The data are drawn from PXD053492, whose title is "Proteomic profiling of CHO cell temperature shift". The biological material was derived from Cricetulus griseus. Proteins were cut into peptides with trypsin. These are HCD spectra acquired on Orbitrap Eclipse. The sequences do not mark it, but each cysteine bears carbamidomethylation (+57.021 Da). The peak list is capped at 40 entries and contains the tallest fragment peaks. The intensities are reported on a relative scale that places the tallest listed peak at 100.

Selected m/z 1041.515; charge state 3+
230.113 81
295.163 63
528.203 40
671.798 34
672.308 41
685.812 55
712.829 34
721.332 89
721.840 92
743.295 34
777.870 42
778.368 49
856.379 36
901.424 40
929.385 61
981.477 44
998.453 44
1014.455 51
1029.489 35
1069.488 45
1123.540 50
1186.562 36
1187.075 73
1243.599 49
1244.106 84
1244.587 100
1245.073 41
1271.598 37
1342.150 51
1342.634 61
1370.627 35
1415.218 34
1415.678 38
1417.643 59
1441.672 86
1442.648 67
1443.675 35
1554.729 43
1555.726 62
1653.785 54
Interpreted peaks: y2 (295.16), b9 (998.45), b10 (1069.49), b13 (1370.63), b13++ (685.81), b14 (1441.67), b14++ (721.33), b15 (1554.73), b15++ (777.87), b16 (1653.79), b22++ (1186.56), b23++ (1243.60), b25-NH3++ (1342.15), b14++ iso1 (721.84), b15++ iso1 (778.37), b23++ iso1 (1244.11), b15 iso1 (1555.73)
Match: VSDDTVMHLATAEALVEADKFQNLTQLY - good
Elemental formula: C137H216N34O47S
Matched intensity: 46%
Bond coverage: 9 of 27
Order taken from the database: V1-L9, T11-E13, E17-Q22, L24-Q26, L27-Y28